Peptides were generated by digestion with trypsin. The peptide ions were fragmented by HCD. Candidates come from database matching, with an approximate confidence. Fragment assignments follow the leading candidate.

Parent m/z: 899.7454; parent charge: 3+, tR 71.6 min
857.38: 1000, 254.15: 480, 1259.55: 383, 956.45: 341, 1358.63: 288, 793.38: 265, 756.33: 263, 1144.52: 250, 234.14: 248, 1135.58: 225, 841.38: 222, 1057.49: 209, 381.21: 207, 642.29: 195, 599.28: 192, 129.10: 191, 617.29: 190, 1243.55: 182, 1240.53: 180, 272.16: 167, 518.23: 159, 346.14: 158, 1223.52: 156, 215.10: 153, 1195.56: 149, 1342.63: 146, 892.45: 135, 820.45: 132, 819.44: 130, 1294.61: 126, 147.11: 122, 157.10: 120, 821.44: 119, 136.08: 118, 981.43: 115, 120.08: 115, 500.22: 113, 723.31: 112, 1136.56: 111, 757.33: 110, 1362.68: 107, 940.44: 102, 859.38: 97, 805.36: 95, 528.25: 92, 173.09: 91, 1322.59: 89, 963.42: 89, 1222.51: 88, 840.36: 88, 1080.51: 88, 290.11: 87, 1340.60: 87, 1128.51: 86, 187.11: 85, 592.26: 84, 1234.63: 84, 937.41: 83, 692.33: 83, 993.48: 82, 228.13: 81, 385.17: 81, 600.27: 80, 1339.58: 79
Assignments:
147.11 y1
234.14 y2
381.21 y3
528.25 y4
642.29 y5
756.33 y6
857.38 y7
956.45 y8
1057.49 y9
1144.52 y10
1259.55 y11
1358.63 y12
793.38 y15^2+
173.09 b2
272.16 b3
518.23 b5
617.29 b6
981.43 b9
1240.53 b12
1339.58 b13
129.10 y1-18
840.36 y7-17
892.45 y8-64
1195.56 y11-64
1340.60 y12-18
254.15 b3-18
500.22 b5-18
599.28 b6-18
963.42 b9-18
1222.51 b12-18
1223.52 b12-17
1322.59 b13-17
157.10 int GV
187.11 int DV-28
215.10 int DV
228.13 int AGV
346.14 int VMD
120.08 immonium F
136.08 immonium Y
Candidates:
1. ATVMDVYNSMAGVVDSTVTNNM(+15.99)FSK	0.99
Mods: oxidation on M22
Calculated mass: 2696.2132 Da
Precursor mass error: +0.4 ppm
Intensity explained: 73%
Backbone bonds with an ion: 19 of 24
Precursor neutral mass: 2696.214 Da
Order taken from the database: A1-T2, M4-D5, Y7-S9, A11-G12